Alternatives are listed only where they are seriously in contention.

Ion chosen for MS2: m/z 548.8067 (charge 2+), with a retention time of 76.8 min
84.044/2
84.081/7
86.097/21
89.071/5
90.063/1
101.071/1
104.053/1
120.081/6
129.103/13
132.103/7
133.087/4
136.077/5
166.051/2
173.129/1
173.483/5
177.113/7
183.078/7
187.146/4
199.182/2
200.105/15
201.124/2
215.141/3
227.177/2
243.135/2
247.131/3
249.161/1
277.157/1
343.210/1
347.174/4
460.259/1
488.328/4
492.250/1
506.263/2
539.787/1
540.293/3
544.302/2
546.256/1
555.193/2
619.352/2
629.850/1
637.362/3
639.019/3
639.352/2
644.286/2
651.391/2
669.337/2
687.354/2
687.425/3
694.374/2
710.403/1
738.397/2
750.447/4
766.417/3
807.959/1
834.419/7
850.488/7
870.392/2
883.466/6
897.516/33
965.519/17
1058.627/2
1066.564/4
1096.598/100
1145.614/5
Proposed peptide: AQFLKVYDL
Chance of being right: 0.99
Modified residues: none
Chemical formula: C53H81N11O14
Calculated mass: 1095.5964 Da
Precursor error: +2.2 ppm
Intensity explained: 42%
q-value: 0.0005
Observed mass: 1095.599 Da
Labelled peaks:
897.52 y7
86.10 immonium L/I
965.52 b8
200.11 b2
850.49 b7
132.10 y1
183.08 b2-NH3
84.08 immonium K-NH3
120.08 immonium F
136.08 immonium Y
750.45 y6
488.33 internal FLKV
347.17 b3
247.13 y2
637.36 y5
540.29 precursor-NH3 2+
687.43 b6
619.35 y5-H2O
506.26 internal KVYD
84.04 immonium Q-NH3
101.07 immonium Q
460.26 b4

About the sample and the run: This one is from Homo sapiens. Conditions of this sample: run type: fraction series; strain: SK-N-MC expressing HLA-A*02:01; material: cells; health: Ewing sarcoma; treatment: untreated; extract: HLA class I peptides (bb7.2 immunoprecipitation); fraction: 9. Which protease was used? None; the peptides were measured undigested. Instrument = Orbitrap Fusion.